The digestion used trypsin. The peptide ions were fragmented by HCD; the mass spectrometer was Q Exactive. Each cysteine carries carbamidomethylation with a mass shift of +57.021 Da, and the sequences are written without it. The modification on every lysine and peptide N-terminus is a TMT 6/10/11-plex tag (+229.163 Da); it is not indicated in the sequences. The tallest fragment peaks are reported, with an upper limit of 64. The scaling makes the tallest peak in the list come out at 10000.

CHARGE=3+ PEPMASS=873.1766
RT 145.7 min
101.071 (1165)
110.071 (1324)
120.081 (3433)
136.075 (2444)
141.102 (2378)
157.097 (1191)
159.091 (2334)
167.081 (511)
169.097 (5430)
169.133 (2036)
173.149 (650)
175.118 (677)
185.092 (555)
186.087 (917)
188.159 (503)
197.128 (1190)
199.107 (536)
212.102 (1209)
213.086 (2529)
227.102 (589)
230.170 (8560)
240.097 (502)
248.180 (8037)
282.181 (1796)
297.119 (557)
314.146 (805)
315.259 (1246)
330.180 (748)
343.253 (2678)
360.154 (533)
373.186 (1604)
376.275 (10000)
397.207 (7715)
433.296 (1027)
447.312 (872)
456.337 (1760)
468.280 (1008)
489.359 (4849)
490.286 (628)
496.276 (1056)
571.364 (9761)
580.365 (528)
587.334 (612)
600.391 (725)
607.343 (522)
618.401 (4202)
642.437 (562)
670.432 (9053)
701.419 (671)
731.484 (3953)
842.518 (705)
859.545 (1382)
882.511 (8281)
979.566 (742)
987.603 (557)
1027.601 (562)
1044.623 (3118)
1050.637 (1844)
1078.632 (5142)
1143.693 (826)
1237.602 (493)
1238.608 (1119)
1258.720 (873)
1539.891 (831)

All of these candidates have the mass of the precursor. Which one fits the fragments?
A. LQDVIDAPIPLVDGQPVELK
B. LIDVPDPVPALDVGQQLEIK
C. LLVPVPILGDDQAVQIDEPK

B - LIDVPDPVPALDVGQQLEIK. Matched fragment ions of the b and y series: 5 for A, 17 for B and 3 for C.

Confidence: 0.99
Annotation:
376.275: y1+
489.359: y2+
618.401: y3+
731.484: y4+
859.545: y5+
987.603: y6+
1044.623: y7+
1143.693: y8+
1258.720: y9+
1539.891: y12+
343.253: b1+
456.337: b2+
571.364: b3+
670.432: b4+
882.511: b6+
979.566: b7+
1078.632: b8+
600.391: y3-H2O+
842.518: y5-NH3+
1027.601: y7-NH3+
315.259: a1+
642.437: a4+
1050.637: a8+
141.102: internal PA-CO
157.097: internal VG
169.097: internal PA
169.133: internal VP-CO
185.092: internal PD-CO
186.087: internal GQ
197.128: internal VP
213.086: internal PD
282.181: internal PAL
314.146: internal GQQ
397.207: internal PALD
496.276: internal PALDV
101.071: imm(Q)
230.170: whole tag